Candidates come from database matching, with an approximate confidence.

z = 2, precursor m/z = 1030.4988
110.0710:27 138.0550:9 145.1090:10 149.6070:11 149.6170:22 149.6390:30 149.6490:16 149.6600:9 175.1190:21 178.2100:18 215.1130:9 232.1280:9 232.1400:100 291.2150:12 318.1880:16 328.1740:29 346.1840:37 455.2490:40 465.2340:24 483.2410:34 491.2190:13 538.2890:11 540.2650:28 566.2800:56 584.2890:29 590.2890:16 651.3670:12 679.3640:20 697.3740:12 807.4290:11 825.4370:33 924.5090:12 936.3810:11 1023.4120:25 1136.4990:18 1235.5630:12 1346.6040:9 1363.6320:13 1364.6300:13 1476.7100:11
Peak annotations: 110.0710 imm H | 145.1090 intact tag | 175.1190 y1 | 215.1130 y2-NH3 | 232.1400 y2 | 318.1880 a3 | 328.1740 b3-H2O | 346.1840 b3 | 455.2490 a4 | 465.2340 b4-H2O | 483.2410 b4 | 491.2190 y5 | 566.2800 b5-H2O | 584.2890 b5 | 590.2890 y6 | 679.3640 b6-H2O | 697.3740 b6 | 807.4290 b7-H2O | 825.4370 b7 | 924.5090 b8 | 936.3810 y9 | 1023.4120 y10 | 1136.4990 y11 | 1235.5630 y12 | 1346.6040 y13-NH3 | 1363.6320 y13 | 1364.6300 y13+i | 1476.7100 y14
Assignment: (+144.10)-GGSHTIQVISGC(+57.02)EVGSDGR (99%)
Elemental formula: C80[13C]3H138N27[15N]O31S | Theoretical neutral mass: 2058.9875 Da | Cleavages seen: 12 of 18 | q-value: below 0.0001 | Observed mass: 2058.983 Da | Residues whose order the peaks leave open: G1-S3, G11-E13, G15-D17

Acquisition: Material from Mus musculus was analysed. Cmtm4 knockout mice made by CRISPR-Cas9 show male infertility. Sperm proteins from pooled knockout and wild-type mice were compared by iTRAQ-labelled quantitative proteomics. Experimental condition: material: sperm; itraq mix: Cmtm4 knockout and wild type. Enzyme: trypsin. What were the spectra measured on? Q Exactive.